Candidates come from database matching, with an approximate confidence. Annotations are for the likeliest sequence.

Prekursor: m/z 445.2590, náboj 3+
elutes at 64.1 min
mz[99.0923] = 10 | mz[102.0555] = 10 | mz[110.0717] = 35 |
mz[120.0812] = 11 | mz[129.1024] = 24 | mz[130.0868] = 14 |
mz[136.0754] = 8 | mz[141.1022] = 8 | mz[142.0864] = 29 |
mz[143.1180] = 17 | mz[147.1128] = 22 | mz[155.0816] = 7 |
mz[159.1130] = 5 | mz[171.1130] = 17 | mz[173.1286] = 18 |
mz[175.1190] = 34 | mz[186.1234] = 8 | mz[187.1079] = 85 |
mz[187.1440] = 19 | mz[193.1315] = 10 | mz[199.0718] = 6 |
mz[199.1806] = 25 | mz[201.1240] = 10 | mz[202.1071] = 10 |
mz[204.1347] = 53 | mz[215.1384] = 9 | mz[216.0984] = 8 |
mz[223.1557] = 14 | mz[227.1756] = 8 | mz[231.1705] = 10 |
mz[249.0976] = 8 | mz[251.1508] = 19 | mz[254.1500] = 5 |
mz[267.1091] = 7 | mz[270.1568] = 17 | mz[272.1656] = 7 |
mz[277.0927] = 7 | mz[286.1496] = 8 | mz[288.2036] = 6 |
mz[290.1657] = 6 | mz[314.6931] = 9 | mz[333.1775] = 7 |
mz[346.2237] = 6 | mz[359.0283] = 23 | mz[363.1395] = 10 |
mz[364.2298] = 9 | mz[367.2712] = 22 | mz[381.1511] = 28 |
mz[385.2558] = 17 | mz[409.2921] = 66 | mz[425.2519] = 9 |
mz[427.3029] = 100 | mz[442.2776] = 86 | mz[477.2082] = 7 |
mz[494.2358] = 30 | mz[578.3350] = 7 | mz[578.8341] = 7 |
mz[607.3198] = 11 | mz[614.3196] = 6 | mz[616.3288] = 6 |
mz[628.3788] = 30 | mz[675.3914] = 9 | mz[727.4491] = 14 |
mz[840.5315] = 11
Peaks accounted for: y1 175.1190 | y2 288.2036 | y3 385.2558 | y3++ 193.1315 | y4 442.2776 | y5 628.3788 | y5++ 314.6931 | y6 727.4491 | y6++ 364.2298 | y7 840.5315 | b3 381.1511 | b4 494.2358 | b5 607.3198 | y4-NH3 425.2519 | b3-H2O 363.1395 | b4-NH3 477.2082 | a2 216.0984 | imm E 102.0555 | imm H 110.0717
Likeliest peptide: NEHLIVK[Carboxymethyl]GPIR, 75%

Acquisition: Organisms in this study: Caenorhabditis elegans and Homo sapiens. For digestion, trypsin was used. Run on Q Exactive HF, fragmented with HCD.